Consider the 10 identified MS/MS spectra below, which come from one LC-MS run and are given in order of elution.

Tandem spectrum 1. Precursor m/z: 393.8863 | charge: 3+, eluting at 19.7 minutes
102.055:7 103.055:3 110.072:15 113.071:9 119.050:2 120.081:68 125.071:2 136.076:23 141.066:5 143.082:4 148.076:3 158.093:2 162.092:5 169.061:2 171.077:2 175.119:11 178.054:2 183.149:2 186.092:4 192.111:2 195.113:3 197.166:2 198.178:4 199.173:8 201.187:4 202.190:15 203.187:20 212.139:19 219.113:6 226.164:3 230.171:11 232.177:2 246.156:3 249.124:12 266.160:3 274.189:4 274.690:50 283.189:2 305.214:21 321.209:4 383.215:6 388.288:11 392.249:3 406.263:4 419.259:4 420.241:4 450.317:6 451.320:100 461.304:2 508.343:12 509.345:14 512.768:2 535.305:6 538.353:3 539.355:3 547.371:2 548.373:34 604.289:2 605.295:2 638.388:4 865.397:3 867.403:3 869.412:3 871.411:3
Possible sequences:
#1 [TMTpro]-TEYVHAR (90%)
Modified residues: a TMTpro tag on the N-terminus
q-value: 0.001
Fragment matches: 102.055 = Imm-E | 110.072 = Imm-H | 136.076 = Imm-Y | 158.093 = y_1-NH3 | 175.119 = y_1 | 192.111 = y_3^2 | 246.156 = y_2 | 305.214 = intact tag | 383.215 = y_3 | 406.263 = b_1 | 535.305 = b_2

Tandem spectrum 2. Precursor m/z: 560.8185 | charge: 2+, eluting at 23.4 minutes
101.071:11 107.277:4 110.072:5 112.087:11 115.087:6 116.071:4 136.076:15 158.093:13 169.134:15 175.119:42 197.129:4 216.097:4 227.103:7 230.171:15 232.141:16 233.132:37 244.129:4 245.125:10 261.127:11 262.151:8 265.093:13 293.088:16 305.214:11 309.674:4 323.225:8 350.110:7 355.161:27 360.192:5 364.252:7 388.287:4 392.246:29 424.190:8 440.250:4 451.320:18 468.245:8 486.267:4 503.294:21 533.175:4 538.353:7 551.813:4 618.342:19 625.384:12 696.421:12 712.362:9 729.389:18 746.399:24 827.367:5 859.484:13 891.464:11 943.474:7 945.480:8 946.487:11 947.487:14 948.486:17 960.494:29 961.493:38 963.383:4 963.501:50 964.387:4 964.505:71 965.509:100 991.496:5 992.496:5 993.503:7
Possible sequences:
#1 [TMTpro]-SPEQISR (98%)
Modified residues: a TMTpro tag on the N-terminus
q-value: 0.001
Fragment matches: 101.071 = Imm-Q | 112.087 = Imm-R-NH3 | 158.093 = y_1-NH3 | 175.119 = y_1 | 245.125 = y_2-NH3 | 262.151 = y_2 | 305.214 = intact tag | 355.161 = internal-PEQ | 364.252 = a_1 | 392.246 = b_1 | 468.245 = internal-PEQI | 486.267 = y_4-NH3 | 503.294 = y_4 | 551.813 = p-H2O^2 | 618.342 = b_3 | 712.362 = y_6-NH3 | 729.389 = y_6 | 746.399 = b_4 | 859.484 = b_5

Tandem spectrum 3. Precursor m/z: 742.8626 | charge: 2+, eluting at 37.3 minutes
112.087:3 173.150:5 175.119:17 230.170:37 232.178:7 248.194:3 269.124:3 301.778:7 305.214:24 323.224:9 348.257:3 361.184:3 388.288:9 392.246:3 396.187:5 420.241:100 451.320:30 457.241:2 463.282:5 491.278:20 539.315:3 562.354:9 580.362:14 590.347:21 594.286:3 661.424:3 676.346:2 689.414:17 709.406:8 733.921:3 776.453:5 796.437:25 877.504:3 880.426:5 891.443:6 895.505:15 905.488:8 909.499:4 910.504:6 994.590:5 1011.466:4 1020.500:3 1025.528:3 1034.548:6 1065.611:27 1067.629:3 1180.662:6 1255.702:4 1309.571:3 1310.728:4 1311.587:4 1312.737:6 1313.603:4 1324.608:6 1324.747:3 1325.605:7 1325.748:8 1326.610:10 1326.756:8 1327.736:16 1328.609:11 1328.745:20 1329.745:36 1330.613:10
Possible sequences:
#1 [TMTpro]-C[Carbamidomethyl]ENTAMLGER (90%)
Modified residues: a TMTpro tag on the N-terminus and carbamidomethylation on C1
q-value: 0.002
Fragment matches: 112.087 = Imm-R-NH3 | 175.119 = y_1 | 305.214 = intact tag | 361.184 = y_3 | 457.241 = y_4-NH3 | 594.286 = b_2 | 676.346 = y_6 | 880.426 = b_5 | 891.443 = y_8 | 1011.466 = b_6

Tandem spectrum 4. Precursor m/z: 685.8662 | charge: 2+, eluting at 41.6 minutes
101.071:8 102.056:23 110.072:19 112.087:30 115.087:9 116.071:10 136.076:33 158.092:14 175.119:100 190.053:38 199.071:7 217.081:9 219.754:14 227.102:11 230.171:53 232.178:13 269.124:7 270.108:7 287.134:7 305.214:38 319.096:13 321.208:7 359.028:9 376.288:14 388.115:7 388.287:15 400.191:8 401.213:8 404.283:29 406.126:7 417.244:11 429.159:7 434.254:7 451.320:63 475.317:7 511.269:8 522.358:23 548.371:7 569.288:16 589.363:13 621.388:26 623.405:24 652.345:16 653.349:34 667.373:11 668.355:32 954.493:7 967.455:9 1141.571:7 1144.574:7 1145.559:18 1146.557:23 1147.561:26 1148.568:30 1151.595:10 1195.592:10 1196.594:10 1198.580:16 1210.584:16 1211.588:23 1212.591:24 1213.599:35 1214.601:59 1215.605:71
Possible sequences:
#1 [TMTpro]-VNGYSEIER (90%)
Modified residues: a TMTpro tag on the N-terminus
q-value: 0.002
Protein match: ATP synthase subunit b, chloroplastic (atpF, P56759)
Position in protein: 97-105
Organism: Arabidopsis thaliana
Fragment matches: 102.056 = Imm-E | 112.087 = Imm-R-NH3 | 136.076 = Imm-Y | 158.092 = y_1-NH3 | 175.119 = y_1 | 287.134 = y_2-NH3 | 305.214 = intact tag | 376.288 = a_1 | 404.283 = b_1 | 417.244 = y_3 | 954.493 = b_6 | 967.455 = y_8 | 1196.594 = b_8

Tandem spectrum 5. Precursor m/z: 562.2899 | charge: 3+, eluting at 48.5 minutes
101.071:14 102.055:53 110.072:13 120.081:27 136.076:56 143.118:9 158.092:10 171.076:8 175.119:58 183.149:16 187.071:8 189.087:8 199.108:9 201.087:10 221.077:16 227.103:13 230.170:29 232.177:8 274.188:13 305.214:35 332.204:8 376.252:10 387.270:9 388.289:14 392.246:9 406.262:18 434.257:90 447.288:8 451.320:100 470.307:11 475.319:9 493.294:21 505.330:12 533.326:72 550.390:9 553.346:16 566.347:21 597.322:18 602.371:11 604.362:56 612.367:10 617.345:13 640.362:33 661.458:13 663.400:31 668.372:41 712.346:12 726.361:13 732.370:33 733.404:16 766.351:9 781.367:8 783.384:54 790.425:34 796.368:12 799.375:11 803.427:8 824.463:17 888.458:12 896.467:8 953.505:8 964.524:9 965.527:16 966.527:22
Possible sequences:
#1 [TMTpro]-EVAEGVDM[Oxidation]M[Oxidation]IVR (99%)
Modified residues: a TMTpro tag on the N-terminus, oxidation on M8 and oxidation on M9
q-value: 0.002
Fragment matches: 102.055 = Imm-E | 158.092 = y_1-NH3 | 175.119 = y_1 | 274.188 = y_2 | 305.214 = intact tag | 387.270 = y_3 | 406.262 = a_1 | 434.257 = b_1 | 470.307 = y_4-CH4SO | 505.330 = a_2 | 533.326 = b_2 | 604.362 = b_3 | 617.345 = y_5-CH4SO | 732.370 = y_6-CH4SO | 733.404 = b_4 | 790.425 = b_5 | 796.368 = y_6 | 888.458 = y_8-CH4SO

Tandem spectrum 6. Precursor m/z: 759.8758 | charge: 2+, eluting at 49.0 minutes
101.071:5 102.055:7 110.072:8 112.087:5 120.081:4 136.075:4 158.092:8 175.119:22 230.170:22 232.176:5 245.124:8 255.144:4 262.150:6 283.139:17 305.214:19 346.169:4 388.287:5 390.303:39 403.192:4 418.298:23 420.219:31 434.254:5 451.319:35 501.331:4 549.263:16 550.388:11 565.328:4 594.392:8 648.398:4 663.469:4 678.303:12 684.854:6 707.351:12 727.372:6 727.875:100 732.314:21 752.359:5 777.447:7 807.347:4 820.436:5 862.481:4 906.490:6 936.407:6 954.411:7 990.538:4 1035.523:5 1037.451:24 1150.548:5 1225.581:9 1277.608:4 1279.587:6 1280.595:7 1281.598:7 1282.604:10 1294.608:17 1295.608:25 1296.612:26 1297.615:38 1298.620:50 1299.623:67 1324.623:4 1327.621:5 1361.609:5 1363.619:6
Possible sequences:
#1 [TMTpro]-IM[Oxidation]FEEEGTSR (99%)
Modified residues: a TMTpro tag on the N-terminus and oxidation on M2
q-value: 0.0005
Fragment matches: 102.055 = Imm-E | 112.087 = Imm-R-NH3 | 120.081 = Imm-F | 158.092 = y_1-NH3 | 175.119 = y_1 | 245.124 = y_2-NH3 | 262.150 = y_2 | 305.214 = intact tag | 346.169 = y_3-NH3 | 390.303 = a_1 | 403.192 = y_4-NH3 | 418.298 = b_1 | 420.219 = y_4 | 501.331 = b_2-CH4SO | 549.263 = y_5 | 565.328 = b_2 | 648.398 = b_3-CH4SO | 678.303 = y_6 | 727.875 = p-CH4SO^2 | 777.447 = b_4-CH4SO | 807.347 = y_7 | 906.490 = b_5-CH4SO | 936.407 = y_8-H2O | 954.411 = y_8 | 1035.523 = b_6-CH4SO | 1037.451 = y_9-CH4SO

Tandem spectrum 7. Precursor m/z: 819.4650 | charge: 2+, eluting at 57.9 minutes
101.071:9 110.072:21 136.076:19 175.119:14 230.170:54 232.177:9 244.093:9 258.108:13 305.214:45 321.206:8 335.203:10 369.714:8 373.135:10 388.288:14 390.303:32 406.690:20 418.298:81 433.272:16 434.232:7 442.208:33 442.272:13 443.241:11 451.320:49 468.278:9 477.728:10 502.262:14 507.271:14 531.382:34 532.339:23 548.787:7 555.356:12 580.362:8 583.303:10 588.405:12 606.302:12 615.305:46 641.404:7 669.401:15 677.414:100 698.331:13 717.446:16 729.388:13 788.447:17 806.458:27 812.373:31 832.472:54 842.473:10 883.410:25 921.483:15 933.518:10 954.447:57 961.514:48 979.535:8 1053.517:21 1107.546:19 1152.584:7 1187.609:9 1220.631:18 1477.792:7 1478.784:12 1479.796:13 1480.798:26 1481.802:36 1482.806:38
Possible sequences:
#1 [TMTpro]-LLGEDEPEK[TMTpro] (99%)
Modified residues: a TMTpro tag on the N-terminus and a TMTpro tag on K9
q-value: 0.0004
Fragment matches: 305.214 = intact tag | 390.303 = a_1 | 418.298 = b_1 | 451.320 = y_1 | 531.382 = b_2 | 580.362 = y_2 | 588.405 = b_3 | 677.414 = y_3 | 717.446 = b_4 | 788.447 = y_4-H2O | 806.458 = y_4 | 832.472 = b_5 | 921.483 = y_5 | 933.518 = a_6 | 961.514 = b_6 | 1107.546 = y_7 | 1187.609 = b_8 | 1220.631 = y_8

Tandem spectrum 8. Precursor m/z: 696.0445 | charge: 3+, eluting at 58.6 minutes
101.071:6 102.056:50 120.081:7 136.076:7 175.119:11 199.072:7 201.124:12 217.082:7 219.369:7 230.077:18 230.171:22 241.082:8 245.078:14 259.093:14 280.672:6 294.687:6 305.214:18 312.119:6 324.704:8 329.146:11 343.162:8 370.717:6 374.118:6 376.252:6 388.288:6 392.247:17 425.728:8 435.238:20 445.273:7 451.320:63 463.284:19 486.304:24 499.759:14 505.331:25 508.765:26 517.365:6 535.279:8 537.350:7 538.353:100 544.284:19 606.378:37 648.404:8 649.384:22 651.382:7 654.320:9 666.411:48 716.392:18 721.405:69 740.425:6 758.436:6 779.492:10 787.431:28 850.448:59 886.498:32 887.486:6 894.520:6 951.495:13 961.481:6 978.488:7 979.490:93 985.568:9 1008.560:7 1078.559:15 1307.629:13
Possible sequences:
#1 [TMTpro]-SLTDEEVNDLQSK[TMTpro] (99%)
Modified residues: a TMTpro tag on the N-terminus and a TMTpro tag on K13
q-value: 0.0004
Fragment matches: 101.071 = Imm-Q | 102.056 = Imm-E | 199.072 = internal-TD-H2O | 217.082 = internal-TD | 230.077 = internal-ND | 241.082 = internal-EE-H2O | 245.078 = internal-DE | 259.093 = internal-EE | 305.214 = intact tag | 324.704 = y_3-H2O^2 | 329.146 = internal-VND | 343.162 = internal-EVN | 374.118 = internal-DEE | 392.247 = b_1 | 451.320 = y_1 | 505.331 = b_2 | 538.353 = y_2 | 606.378 = b_3 | 648.404 = y_3-H2O | 649.384 = y_3-NH3 | 666.411 = y_3 | 721.405 = b_4 | 779.492 = y_4 | 850.448 = b_5 | 894.520 = y_5 | 951.495 = a_6 | 961.481 = b_6-H2O | 979.490 = b_6 | 1008.560 = y_6 | 1078.559 = b_7 | 1307.629 = b_9

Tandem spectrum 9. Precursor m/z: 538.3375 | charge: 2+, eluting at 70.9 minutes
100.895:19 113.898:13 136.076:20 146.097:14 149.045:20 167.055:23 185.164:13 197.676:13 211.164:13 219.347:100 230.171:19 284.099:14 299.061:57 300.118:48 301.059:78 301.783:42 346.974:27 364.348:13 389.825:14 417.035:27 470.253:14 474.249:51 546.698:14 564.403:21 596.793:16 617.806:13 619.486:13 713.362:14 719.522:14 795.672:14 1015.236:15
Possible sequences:
#1 [Acetyl]-AEGLVLK[TMTpro] (90%)
Modified residues: acetylation on the N-terminus and a TMTpro tag on K7
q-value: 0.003
Fragment matches: 300.118 = b_3 | 564.403 = y_2

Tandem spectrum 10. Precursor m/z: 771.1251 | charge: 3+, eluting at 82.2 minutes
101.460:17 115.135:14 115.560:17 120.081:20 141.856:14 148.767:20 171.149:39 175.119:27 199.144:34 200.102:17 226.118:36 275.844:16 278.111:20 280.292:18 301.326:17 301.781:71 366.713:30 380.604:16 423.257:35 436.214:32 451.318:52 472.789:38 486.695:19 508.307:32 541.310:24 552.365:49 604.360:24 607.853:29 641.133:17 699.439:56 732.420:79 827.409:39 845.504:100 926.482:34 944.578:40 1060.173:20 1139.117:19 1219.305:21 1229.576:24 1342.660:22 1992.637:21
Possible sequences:
#1 [TMTpro]-ALDAGIVAQAALDVFTK[TMTpro] (90%)
Modified residues: a TMTpro tag on the N-terminus and a TMTpro tag on K17
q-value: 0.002
Protein match: D-3-phosphoglycerate dehydrogenase 1, chloroplastic (PGDH1, O49485)
Position in protein: 303-319
Organism: Arabidopsis thaliana
Fragment matches: 120.081 = Imm-F | 451.318 = y_1 | 552.365 = y_2 | 604.360 = b_3 | 699.439 = y_3 | 732.420 = b_5 | 845.504 = b_6 | 944.578 = b_7

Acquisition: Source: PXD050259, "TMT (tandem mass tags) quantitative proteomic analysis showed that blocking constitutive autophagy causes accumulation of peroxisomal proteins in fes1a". The sample derives from Arabidopsis thaliana. Conditions of this sample: material: seedlings; medium: MS solid medium. Protein cleavage by trypsin. Instrument: Q Exactive HF, HCD.